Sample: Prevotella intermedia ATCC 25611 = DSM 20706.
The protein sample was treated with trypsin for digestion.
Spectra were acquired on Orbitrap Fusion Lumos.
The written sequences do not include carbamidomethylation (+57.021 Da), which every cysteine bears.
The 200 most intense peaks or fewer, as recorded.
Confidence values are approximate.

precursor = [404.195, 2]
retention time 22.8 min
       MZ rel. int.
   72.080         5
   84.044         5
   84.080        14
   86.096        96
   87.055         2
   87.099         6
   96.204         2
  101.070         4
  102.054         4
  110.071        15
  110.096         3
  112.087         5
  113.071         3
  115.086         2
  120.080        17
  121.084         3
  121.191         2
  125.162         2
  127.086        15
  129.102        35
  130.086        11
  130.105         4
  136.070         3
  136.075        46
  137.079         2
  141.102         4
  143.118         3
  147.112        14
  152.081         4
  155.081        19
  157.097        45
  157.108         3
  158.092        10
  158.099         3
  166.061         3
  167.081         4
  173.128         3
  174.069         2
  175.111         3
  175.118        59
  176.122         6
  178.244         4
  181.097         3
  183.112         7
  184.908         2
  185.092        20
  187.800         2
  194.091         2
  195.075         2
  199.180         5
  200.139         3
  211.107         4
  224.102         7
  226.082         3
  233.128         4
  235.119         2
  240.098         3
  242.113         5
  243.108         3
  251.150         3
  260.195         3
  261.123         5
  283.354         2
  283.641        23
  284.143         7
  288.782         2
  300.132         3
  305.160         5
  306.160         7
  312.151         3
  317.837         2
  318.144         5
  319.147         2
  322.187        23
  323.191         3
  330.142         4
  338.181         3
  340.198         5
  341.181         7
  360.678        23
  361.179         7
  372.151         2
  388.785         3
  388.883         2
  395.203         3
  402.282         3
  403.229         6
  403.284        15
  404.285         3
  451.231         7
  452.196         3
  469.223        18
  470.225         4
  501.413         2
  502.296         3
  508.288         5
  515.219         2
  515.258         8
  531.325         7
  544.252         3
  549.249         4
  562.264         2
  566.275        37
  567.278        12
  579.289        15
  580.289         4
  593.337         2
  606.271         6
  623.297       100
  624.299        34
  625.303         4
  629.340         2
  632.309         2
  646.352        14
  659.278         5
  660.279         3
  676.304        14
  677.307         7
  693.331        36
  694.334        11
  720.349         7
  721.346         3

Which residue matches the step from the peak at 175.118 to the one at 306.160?
The spacing of 131.042 matches methionine (M), whose residue mass is 131.040.

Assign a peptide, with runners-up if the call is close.
SPGPYMR
Assignment confidence: 99%
Runners-up: none close

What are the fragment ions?
112.087: imm(R-NH3); 127.086: int PG-CO; 136.075: imm(Y); 137.079: imm(Y) isotope; 155.081: int PG; 157.097: a2; 157.108: y1-H2O; 158.092: y1-NH3; 158.099: a2 isotope; 167.081: b2-H2O; 175.118: y1; 176.122: y1 isotope; 185.092: b2; 224.102: b3-H2O; 233.128: int PY-CO; 242.113: b3; 261.123: int PY; 283.641: y4^2; 284.143: y4^2 isotope; 306.160: y2; 312.151: y5^2; 318.144: int GPY; 319.147: int GPY isotope; 360.678: y6^2; 361.179: y6^2 isotope; 452.196: y3-NH3; 469.223: y3; 470.225: y3 isotope; 549.249: y4-NH3; 566.275: y4; 567.278: y4 isotope; 606.271: y5-NH3; 623.297: y5; 624.299: y5 isotope; 625.303: y5 2nd isotope; 720.349: y6

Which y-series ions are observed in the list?
y1, y2, y3, y4, y5 and y6.